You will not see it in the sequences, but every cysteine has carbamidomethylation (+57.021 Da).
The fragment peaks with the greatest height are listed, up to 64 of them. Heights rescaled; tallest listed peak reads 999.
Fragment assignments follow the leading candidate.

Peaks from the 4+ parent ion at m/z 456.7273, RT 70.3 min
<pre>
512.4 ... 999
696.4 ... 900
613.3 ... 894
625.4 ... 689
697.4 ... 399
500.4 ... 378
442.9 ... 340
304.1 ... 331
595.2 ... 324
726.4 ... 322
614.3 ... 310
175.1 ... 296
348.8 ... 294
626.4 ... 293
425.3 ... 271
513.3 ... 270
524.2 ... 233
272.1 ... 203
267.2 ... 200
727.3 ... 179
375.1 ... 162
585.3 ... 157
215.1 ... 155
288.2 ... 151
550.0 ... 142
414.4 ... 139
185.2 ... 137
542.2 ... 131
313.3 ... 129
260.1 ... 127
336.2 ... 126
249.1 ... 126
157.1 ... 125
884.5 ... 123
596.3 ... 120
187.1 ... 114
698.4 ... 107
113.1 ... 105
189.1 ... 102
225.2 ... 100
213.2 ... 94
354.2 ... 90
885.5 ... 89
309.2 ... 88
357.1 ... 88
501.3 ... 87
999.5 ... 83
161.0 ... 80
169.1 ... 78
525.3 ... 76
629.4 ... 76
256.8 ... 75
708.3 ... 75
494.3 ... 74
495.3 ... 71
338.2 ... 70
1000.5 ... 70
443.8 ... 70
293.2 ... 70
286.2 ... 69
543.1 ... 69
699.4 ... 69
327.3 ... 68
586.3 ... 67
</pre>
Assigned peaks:
y(1) +R	175.1
y(2) +L	288.2
y(3) +H	425.3
y(3)++	213.2
y(4) +S	512.4
y(4)++	256.8
y(5) +L	625.4
y(5)++	313.3
y(6) +A	696.4
y(6)++	348.8
y(7)++ +M	414.4
y(8) +G	884.5
y(8)++	442.9
y(9) +D	999.5
y(9)++	500.4
y(10)++ +V	550.0
b(2) +EH	267.2
b(3) +S	354.2
b(5) +MG	542.2
b(5)++	272.1
b(6) +A	613.3
b(7) +I	726.4
y(1)-H2O	157.1
y(4)-H2O	494.3
b(2)-H2O	249.1
b(3)-H2O	336.2
b(5)-H2O	524.2
b(6)-H2O	595.2
b(7)-H2O	708.3
a(6)	585.3
y(4) iso1	513.3
b(5)-H2O iso1	525.3
b(6)-H2O iso1	596.3
b(6) iso1	614.3
y(5) iso1	626.4
y(6) iso1	697.4
b(7) iso1	727.3
y(8) iso1	885.5
Sequences that fit: {"EHSMGAIVDGMALSHLR": "very high, 99%"}
Mods: none | Chemical formula: C76H126N24O24S2 | Monoisotopic mass: 1822.8818 Da | Share of listed intensity explained: 79% | Bonds covered: 14 of 16 | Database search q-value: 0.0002 | Precursor neutral mass: 1822.880 Da | Stretches of unproven order: E1-H2, M4-G5

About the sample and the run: The study covers Rhizobium sp. Leaf68 and Sphingomonas sp. Leaf257. Proteins were subjected to digestion with trypsin. The spectra come from Orbitrap Fusion, and fragmentation was by HCD. Low-resolution MS/MS; allow 0.5 m/z on fragment masses.